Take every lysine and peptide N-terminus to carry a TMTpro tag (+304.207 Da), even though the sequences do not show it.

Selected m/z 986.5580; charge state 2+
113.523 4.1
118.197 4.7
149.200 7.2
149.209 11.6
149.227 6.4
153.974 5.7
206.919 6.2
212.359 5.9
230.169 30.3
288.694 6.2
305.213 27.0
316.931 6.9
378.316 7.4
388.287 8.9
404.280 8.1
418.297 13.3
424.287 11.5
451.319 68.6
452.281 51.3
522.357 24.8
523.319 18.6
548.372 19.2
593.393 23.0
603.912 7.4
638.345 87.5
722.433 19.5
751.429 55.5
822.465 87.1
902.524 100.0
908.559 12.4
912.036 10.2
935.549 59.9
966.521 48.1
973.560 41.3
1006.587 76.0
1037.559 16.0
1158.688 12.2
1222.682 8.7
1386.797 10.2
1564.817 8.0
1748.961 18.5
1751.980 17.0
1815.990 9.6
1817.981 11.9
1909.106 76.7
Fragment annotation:
451.319 → y1 +K
522.357 → y2 +A
593.393 → y3 +A
722.433 → y4 +E
966.521 → y6 +PM[Oxidation]
1037.559 → y7 +A
452.281 → b1 +F
523.319 → b2 +A
638.345 → b3 +D
751.429 → b4 +I
822.465 → b5 +A
935.549 → b6 +L
1006.587 → b7 +A
902.524 → y6-CH4SO
973.560 → y7-CH4SO
424.287 → a1
305.213 → cleaved tag
Proposed peptide: FADIALAPM[Oxidation]EAAK (favoured); alternatively FADIALAP[Oxidation]MEAAK (outside chance)
The doubt is over which residue is modified.
From protein: Solute carrier family 25 member 3 (Slc25a3, Q8VEM8)
Measured neutral mass: 1971.101 Da

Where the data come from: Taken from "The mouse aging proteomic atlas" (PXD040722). In terms of species, the sample is from Mus musculus. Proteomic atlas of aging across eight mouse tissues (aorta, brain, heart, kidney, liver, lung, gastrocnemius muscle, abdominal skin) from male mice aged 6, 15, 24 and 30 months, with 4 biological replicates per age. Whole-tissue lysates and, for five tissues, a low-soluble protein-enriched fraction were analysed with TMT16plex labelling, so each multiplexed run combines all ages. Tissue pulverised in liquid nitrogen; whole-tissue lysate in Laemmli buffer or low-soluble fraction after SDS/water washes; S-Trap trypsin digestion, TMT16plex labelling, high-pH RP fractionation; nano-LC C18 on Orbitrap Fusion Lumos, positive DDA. The sample: strain: C57BL/6J; genotype: wild type; mixed in run: ages 6, 15, 24 and 30 months. Proteins were digested with trypsin. The instrument was Orbitrap Fusion Lumos.